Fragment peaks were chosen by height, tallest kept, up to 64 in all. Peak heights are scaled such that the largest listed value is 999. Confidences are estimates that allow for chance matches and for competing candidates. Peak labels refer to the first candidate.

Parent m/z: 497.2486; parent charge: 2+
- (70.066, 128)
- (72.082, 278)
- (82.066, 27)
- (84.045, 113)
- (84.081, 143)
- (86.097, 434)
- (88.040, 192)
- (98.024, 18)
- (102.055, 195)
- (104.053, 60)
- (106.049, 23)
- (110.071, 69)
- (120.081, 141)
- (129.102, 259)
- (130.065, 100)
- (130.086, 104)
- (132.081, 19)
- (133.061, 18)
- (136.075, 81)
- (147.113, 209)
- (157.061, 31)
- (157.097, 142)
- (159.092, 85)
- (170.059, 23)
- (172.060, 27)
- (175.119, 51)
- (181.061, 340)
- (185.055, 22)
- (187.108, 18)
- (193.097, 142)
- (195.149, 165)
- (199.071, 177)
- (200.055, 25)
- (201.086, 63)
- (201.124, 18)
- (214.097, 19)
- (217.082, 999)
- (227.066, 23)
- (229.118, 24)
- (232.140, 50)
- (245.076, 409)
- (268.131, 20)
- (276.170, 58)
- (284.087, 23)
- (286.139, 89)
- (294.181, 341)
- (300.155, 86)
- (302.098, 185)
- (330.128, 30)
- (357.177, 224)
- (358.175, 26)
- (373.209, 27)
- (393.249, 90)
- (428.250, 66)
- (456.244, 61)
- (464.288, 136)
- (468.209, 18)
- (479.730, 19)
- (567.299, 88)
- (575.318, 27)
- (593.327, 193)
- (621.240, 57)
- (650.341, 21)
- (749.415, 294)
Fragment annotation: 72.08 -> V immonium | 84.05 -> E-H2O immonium | 84.08 -> K-NH3 immonium | 88.04 -> a1 | 102.06 -> E immonium | 120.08 -> F immonium | 129.10 -> y1-H2O | 130.09 -> y1-NH3 | 147.11 -> y1 | 157.10 -> int. GV | 201.09 -> int. EA | 201.12 -> int. VE-CO | 217.08 -> a2 | 227.07 -> b2-H2O | 229.12 -> int. VE | 245.08 -> b2 | 268.13 -> int. EGV-H2O | 276.17 -> y2-H2O | 284.09 -> b3-H2O | 286.14 -> int. EGV | 294.18 -> y2 | 300.16 -> int. VEA | 302.10 -> b3 | 357.18 -> int. GVEA | 393.25 -> y3 | 464.29 -> y4 | 575.32 -> y5-H2O | 593.33 -> y5 | 749.42 -> y7
What it could be:
#1 DEGVEAVFK 99%
PTMs: none
Theoretical neutral mass: 992.4815 Da
Precursor error: +1.2 ppm
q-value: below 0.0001
Protein's organism: Caulobacter vibrioides
Order taken from the database: D1-E2

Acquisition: The sample was prepared from Caulobacter vibrioides. Conditions of this sample: strain: NA1000 derivative; material: cells; extract: anti-FLAG co-immunoprecipitation after formaldehyde crosslinking. Proteins were digested with trypsin. Tandem mass spectra were obtained on Q Exactive Plus by means of HCD fragmentation.